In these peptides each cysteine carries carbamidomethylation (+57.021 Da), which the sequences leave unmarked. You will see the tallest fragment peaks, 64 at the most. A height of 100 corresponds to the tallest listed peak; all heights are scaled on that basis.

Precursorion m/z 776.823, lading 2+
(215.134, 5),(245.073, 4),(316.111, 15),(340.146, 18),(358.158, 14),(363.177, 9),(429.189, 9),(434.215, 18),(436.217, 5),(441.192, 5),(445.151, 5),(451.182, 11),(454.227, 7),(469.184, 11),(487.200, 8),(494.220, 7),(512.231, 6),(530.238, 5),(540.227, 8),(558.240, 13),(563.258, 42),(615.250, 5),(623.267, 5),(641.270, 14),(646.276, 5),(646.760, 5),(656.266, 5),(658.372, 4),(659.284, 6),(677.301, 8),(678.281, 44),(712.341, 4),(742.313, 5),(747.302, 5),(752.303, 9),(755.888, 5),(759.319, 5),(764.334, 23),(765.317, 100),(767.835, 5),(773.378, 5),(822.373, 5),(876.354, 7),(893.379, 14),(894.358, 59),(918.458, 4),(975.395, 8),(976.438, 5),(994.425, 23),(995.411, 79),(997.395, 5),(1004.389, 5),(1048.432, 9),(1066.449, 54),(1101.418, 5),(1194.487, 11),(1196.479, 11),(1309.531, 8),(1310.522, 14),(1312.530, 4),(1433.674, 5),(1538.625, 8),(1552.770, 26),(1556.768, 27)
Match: ELDEATESN[Deamidated]EAMGR (99%)
Mods: deamidation on N9 | Molecular formula: C60H97N17O29S | Explained intensity: 64% | Neutral mass: 1551.631 Da
Assigned peaks: 215.134 = a2 | 245.073 = int(DE) | 316.111 = int(DEA) | 340.146 = b3-H2O | 358.158 = b3 | 363.177 = y3 | 434.215 = y4 | 469.184 = b4-H2O | 487.200 = b4 | 540.227 = b5-H2O | 558.240 = b5 | 563.258 = y5 | 641.270 = b6-H2O | 646.760 = y12-H2O 2+ | 659.284 = b6 | 678.281 = y6 | 747.302 = y7-H2O | 765.317 = y7 | 876.354 = y8-H2O | 894.358 = y8 | 995.411 = y9 | 1048.432 = y10-H2O | 1066.449 = y10 | 1101.418 = b10-H2O | 1310.522 = y12

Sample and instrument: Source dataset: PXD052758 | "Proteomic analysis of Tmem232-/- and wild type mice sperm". The sample analysed here came from Mus musculus. Sample details: material: sperm from caudal epididymis; time: 8 weeks old; multiplexed genotypes: Tmem232 knockout and wild type. Peptides were generated by digestion with trypsin. Mass spectrometer: timsTOF Pro. Fragment peaks have been charge-reduced to 1+ wherever their charge could be determined.